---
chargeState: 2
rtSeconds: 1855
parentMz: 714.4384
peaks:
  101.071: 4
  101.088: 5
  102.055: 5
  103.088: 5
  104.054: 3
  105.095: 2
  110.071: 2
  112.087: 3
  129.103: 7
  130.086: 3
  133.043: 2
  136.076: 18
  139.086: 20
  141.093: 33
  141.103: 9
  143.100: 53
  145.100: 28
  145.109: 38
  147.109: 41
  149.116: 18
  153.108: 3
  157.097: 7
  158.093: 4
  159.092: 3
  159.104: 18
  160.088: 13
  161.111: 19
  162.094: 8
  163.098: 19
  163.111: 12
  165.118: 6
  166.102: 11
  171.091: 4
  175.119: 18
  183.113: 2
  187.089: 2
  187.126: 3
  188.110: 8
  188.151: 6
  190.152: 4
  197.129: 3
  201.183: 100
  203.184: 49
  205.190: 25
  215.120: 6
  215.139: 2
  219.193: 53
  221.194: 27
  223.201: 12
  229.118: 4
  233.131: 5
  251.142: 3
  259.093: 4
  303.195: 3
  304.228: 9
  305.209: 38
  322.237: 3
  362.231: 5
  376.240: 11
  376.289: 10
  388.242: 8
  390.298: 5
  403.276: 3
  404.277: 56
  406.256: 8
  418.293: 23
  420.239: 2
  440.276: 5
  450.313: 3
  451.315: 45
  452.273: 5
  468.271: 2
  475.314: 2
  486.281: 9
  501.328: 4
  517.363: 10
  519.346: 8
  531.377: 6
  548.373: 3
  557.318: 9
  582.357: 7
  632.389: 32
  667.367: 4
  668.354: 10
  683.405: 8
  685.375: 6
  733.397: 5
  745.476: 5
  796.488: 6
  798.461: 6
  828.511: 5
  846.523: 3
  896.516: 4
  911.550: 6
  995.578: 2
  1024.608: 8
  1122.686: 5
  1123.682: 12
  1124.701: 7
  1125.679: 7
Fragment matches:
451.32	y1 +K[iTRAQ8plex]
582.36	y2 +M
683.41	y3 +T
796.49	y4 +I
1024.61	y6 +LD
404.28	b1 +[iTRAQ8plex]-V
517.36	b2 +L
632.39	b3 +D
745.48	b4 +I
846.52	b5 +T
828.51	b5-H2O
376.29	a1
104.05	imm M
Candidates:
1. [iTRAQ8plex]-VLDITMK[iTRAQ8plex]	confident
Mods: an iTRAQ 8-plex tag on the N-terminus and an iTRAQ 8-plex tag on K7
Elemental formula: C50[13C]14H114N14[15N]2O17S
Precursor mass error: -4.0 ppm
Intensity explained: 16%
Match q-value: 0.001
Order not fixed by the main ion series: none

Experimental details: Origin (species): Microcystis aeruginosa. Recorded for this sample: strain: FACHB-905; material: cells; medium: BG-11 with varied phosphorus; time: 7 days; mixed conditions: phosphorus 5.4 mg/L (2 replicates), 0.054 mg/L (3 replicates), 0 mg/L (3 replicates); fraction: SCX fraction 6. Digestion protease: trypsin. The mass spectrometer used was Q Exactive HF, with HCD as the fragmentation method.